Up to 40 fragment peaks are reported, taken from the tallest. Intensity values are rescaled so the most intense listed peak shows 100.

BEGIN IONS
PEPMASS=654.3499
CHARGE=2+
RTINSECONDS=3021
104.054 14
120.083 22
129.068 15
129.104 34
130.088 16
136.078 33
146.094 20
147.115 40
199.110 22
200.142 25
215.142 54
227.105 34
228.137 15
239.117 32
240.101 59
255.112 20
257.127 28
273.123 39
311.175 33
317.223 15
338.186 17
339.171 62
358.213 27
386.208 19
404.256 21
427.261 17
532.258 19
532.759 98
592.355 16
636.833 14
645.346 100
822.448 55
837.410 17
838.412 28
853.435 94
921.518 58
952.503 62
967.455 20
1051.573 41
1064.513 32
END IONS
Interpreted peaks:
y1 147.115
y3 317.223
y4 404.256
y8 853.435
y9 952.503
y10 1051.573
b2 257.127
y1-H2O 129.104
y1-NH3 130.088
b2-H2O 239.117
b2-NH3 240.101
b3-H2O 338.186
b3-NH3 339.171
p-H2O^2+ 645.346
internal-QV-CO 200.142
internal-QV 228.137
M immonium 104.054
F immonium 120.083
Ranked matches:
- QQVVGNFMSGLK, probability 99%
Molecular formula: C57H94N16O17S
Theoretical neutral mass: 1306.6704 Da
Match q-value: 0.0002
From protein: 6-phospho-beta-glucosidase (RAK27_12910, A0AAW9K7Z4)
Protein positions: 335-346
Stretches of unproven order: G5-M8, G10-L11
Probably mixed in: GTNIVTEGFQLK (2+, m/z 653.86): b3 273.123, b4 386.208, y5 592.355, y7 822.448, y8 921.518

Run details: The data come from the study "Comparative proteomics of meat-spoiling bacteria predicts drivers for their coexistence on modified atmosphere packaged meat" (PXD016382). Experimental condition: material: bacterial cells; medium: meat simulation medium; time: exponential growth phase. Enzyme used for proteolysis: trypsin. MS2 spectra: HCD, acquired on Q Exactive HF-X.